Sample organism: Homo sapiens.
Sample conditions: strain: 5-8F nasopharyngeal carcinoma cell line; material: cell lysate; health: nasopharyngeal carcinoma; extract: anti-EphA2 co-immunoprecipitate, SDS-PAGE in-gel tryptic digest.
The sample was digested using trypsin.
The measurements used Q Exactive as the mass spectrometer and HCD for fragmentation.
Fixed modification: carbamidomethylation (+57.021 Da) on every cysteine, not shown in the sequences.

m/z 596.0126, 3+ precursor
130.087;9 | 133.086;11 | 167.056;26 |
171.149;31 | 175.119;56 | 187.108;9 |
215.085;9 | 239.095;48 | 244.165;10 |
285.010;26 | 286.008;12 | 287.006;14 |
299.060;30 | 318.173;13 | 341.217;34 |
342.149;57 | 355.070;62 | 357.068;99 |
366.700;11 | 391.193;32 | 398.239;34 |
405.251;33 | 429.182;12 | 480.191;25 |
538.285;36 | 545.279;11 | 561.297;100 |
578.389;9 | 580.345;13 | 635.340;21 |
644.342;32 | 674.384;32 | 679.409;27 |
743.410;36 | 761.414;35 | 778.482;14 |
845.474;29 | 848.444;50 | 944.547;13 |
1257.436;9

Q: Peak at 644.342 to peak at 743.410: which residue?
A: The spacing comes out at 99.068. That corresponds to valine (V), residue mass 99.068.

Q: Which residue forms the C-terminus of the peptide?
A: Lysine (K).

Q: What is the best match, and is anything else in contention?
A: TPLEPPPIVVVVM[+15.9949]GPPK 98%

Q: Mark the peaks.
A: 130.087 -> y1-NH3, 244.165 -> y2, 341.217 -> y3, 398.239 -> y4, 405.251 -> int(PPPI), 538.285 -> b5, 545.279 -> y5, 580.345 -> y6-CH4SO, 635.340 -> b6, 644.342 -> y6, 679.409 -> y7-CH4SO, 743.410 -> y7, 778.482 -> y8-CH4SO, 845.474 -> b8, 944.547 -> b9

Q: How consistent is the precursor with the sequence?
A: The theoretical value, m/z 596.0110, yields a relative error of +2.8 ppm.

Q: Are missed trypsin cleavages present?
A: None were missed.

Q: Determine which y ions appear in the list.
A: y2, y3, y4, y5, y6 and y7.